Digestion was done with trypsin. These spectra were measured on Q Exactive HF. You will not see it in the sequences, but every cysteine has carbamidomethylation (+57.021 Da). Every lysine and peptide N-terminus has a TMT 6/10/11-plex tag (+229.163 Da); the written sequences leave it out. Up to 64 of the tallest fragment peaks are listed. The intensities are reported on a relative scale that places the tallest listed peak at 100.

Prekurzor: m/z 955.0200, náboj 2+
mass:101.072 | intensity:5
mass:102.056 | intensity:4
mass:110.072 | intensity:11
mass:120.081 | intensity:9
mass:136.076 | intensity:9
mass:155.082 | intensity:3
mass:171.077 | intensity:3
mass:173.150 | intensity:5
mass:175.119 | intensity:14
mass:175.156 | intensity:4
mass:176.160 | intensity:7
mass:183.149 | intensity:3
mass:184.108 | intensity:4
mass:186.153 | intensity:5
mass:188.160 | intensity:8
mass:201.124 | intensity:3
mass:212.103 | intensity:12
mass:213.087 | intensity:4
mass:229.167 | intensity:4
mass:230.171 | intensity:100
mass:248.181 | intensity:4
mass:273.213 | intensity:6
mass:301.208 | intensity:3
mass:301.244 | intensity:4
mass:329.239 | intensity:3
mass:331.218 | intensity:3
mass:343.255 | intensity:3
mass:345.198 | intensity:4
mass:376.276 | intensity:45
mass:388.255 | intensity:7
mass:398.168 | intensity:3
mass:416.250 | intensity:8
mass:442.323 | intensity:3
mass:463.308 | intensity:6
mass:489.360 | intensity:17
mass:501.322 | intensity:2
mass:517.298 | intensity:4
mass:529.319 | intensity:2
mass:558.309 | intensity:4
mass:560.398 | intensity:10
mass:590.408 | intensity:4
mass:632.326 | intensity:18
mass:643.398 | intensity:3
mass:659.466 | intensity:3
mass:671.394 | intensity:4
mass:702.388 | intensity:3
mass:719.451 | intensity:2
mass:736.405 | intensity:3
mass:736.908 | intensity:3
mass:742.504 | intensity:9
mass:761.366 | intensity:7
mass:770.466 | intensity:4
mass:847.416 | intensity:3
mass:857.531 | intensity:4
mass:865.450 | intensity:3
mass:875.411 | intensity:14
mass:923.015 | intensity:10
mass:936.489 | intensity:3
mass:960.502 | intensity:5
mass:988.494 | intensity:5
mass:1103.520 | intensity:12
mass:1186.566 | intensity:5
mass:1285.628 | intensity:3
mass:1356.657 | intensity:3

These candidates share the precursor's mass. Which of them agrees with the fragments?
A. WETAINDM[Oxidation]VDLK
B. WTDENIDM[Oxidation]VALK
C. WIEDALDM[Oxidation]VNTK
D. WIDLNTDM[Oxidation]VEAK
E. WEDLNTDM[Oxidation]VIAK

B (WTDENIDM[Oxidation]VALK).

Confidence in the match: fairly high
Peak assignments:
376.276	y1
489.360	y2
560.398	y3
659.466	y4
416.250	b1
517.298	b2
632.326	b3
761.366	b4
875.411	b5
988.494	b6
1103.520	b7
742.504	y5-CH4SO
857.531	y6-CH4SO
1186.566	b8-CH4SO
1285.628	b9-CH4SO
1356.657	b10-CH4SO
388.255	a1
847.416	a5
960.502	a6
923.015	precursor-CH4SO^2
102.056	imm(E)
230.171	whole tag